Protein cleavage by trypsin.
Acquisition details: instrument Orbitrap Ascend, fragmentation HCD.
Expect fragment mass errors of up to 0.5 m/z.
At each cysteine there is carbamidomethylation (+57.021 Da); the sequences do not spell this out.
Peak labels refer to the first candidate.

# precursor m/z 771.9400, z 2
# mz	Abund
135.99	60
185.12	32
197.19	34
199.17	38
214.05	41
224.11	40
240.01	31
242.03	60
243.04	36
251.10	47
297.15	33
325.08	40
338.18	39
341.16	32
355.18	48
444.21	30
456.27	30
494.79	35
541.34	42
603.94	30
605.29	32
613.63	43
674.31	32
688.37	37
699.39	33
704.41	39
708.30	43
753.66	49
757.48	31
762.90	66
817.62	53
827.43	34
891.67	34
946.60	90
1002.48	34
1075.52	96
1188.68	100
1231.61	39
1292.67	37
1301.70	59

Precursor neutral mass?
1541.865 Da; that is (m/z − 1.00728) times 2.

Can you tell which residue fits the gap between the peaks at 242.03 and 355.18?
Difference 113.15, in line with leucine or isoleucine (L/I) (residue mass 113.08).

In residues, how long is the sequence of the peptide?
The peptide is 13 residues long.

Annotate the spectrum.
185.12 (y1+ +R(+10)) | 456.27 (y4+ +SLA) | 704.41 (y6+ +FT) | 817.62 (y7+ +I) | 946.60 (y8+ +E) | 1075.52 (y9+ +E) | 1188.68 (y10+ +L) | 1301.70 (y11+ +I) | 242.03 (b2+ +QL) | 355.18 (b3+ +I) | 224.11 (b2-H2O+) | 338.18 (b3-NH3+) | 214.05 (a2+) | 762.90 (parent-H2O++)

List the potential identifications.
QLILEEIFTSLAR(+10) [99%]